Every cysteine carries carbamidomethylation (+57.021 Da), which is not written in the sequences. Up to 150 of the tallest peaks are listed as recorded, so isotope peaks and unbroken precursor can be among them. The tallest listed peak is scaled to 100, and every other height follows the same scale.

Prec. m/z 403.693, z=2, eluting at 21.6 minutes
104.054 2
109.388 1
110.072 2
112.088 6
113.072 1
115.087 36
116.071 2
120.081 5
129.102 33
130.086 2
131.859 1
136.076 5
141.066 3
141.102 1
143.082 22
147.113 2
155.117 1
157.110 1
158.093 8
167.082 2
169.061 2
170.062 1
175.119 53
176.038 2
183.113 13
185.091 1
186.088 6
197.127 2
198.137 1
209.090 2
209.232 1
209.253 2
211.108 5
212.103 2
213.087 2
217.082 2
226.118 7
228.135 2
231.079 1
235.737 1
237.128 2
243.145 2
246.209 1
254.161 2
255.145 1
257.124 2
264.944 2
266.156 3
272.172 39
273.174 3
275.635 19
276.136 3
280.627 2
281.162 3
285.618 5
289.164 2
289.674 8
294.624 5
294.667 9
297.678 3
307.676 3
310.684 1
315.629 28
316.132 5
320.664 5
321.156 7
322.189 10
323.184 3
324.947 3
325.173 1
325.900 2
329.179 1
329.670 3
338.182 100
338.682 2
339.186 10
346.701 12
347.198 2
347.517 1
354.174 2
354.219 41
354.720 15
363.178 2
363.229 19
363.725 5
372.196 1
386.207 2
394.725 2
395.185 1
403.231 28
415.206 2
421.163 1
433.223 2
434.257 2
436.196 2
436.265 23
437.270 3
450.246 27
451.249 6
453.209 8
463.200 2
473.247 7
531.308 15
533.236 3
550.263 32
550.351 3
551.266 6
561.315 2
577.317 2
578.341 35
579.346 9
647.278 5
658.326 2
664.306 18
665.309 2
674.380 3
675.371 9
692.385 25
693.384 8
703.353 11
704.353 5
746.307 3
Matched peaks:
- y1, 175.119
- y2, 338.182
- y3, 453.209
- y4, 550.263
- y4(2+), 275.635
- y5, 664.306
- b2, 143.082
- b3, 257.124
- b4, 354.174
- y1-H2O, 157.110
- y1-NH3, 158.093
- y2-NH3, 321.156
- y4-NH3, 533.236
- y5-NH3, 647.278
- a2, 115.087
- imm R-NH3, 112.088
- imm Y, 136.076
- y4(2+) 13C, 276.136
- y2 13C, 339.186
- y4 13C, 551.266
- y5 13C, 665.309
Best candidate: AANPDYR
How sure: 0.98
Mods: none; Chemical formula: C34H51N11O12; Intensity explained: 36%; From protein: Plexin-B2 (PLXNB2, O15031); Residues: 772-778; Species: Homo sapiens; Precursor neutral mass: 805.371 Da; Residues the ladder does not order: none

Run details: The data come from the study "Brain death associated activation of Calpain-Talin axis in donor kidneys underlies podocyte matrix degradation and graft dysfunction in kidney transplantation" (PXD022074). Sample source (organism): Homo sapiens. Sample conditions: run type: fraction series; material: kidney cortex biopsy, pooled; fraction: gel slice 06. Proteolysis: trypsin. Instrument for these spectra: Q Exactive HF.